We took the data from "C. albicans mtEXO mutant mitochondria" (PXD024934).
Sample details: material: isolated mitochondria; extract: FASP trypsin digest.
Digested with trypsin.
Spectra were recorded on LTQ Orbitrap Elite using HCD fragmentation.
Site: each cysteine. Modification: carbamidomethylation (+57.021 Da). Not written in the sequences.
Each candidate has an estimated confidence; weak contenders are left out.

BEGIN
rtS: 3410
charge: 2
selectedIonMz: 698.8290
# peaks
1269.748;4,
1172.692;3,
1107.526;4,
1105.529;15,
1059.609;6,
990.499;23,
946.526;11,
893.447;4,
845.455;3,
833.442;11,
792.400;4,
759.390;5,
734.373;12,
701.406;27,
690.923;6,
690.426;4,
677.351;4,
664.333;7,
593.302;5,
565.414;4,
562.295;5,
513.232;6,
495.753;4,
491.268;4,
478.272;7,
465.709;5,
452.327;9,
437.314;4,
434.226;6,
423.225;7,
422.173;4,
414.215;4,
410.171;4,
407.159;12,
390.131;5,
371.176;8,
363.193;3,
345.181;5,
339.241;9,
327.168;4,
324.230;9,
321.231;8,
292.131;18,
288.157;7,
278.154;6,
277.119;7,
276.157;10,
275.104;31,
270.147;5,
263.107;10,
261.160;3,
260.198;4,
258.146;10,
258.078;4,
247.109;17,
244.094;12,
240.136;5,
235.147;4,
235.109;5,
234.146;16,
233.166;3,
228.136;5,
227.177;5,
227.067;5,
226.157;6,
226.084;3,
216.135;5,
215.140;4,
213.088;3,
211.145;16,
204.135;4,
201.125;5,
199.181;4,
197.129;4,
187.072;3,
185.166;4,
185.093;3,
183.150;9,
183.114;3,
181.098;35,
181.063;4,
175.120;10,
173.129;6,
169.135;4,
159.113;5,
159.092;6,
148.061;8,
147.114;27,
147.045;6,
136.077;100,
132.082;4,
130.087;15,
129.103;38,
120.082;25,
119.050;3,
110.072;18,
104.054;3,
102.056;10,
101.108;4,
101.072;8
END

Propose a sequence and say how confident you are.
  YQDPTQADSIMK	near certain

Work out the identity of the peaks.
147.114 (y1+), 278.154 (y2+), 478.272 (y4+), 593.302 (y5+), 664.333 (y6+), 792.400 (y7+), 893.447 (y8+), 990.499 (y9+), 495.753 (y9++), 1105.529 (y10+), 292.131 (b2+), 407.159 (b3+), 129.103 (y1-H2O+), 130.087 (y1-NH3+), 275.104 (b2-NH3+), 390.131 (b3-NH3+), 327.168 (PTQ internal), 513.232 (PTQAD internal), 101.072 (Q immonium), 101.108 (K immonium), 104.054 (M immonium), 136.077 (Y immonium)
Looks chimeric with: KPLIIVGSGVAESK, 2+, precursor 699.43. Ions: 226.157 (b2+), 234.146 (y2+), 339.241 (b3+), 363.193 (y3+), 434.226 (y4+), 452.327 (b4+), 565.414 (b5+), 677.351 (y7+), 734.373 (y8+), 833.442 (y9+), 946.526 (y10+), 1059.609 (y11+), 1172.692 (y12+), 1269.748 (y13+)